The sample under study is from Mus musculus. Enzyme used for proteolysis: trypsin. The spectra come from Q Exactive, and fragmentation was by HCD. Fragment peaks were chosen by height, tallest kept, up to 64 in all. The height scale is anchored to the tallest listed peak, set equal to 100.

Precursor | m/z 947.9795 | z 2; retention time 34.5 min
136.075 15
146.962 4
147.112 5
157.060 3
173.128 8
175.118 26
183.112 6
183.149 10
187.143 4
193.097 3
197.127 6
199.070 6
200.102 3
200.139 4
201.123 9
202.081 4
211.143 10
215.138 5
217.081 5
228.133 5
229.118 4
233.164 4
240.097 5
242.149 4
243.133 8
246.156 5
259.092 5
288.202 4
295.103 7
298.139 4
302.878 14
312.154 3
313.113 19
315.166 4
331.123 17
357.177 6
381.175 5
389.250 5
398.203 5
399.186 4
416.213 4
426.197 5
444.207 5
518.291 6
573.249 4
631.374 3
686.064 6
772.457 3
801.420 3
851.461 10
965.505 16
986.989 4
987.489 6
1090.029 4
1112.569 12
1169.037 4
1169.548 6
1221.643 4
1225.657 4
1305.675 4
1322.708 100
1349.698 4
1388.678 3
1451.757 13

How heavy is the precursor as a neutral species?
1893.944 Da. Working: subtract the proton mass 1.00728 from the m/z, then multiply by 2.

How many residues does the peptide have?
Residue count: 16.

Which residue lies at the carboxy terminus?
The residue is arginine (R).

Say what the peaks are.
{"y11": 1322.708, "y1": 175.118, "b3-H2O": 313.113, "b3": 331.123, "y8": 965.505, "immonium Y": 136.075, "y12": 1451.757, "y9": 1112.569, "PL-CO internal": 183.149, "y7": 851.461, "PL internal": 211.143, "LE internal": 243.133, "TL-H2O internal": 197.127, "b2-H2O": 199.070, "y4": 518.291, "NLE internal": 357.177, "NL internal": 228.133, "TL internal": 215.138, "b4-H2O": 426.197, "b2": 217.081, "b4": 444.207, "y3": 389.250, "SNL internal": 315.166, "SN internal": 202.081, "a4": 416.213, "TL-CO internal": 187.143, "y10": 1225.657, "y11-NH3": 1305.675, "NL-CO internal": 200.139, "b5": 573.249, "y2": 288.202, "y5": 631.374}

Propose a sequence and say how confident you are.
ESNLEPLFNGYIETLR (confident)

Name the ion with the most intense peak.
The peak at m/z 1322.708 is y11: the last 11 residues (PLFNGYIETLR), charge 1+.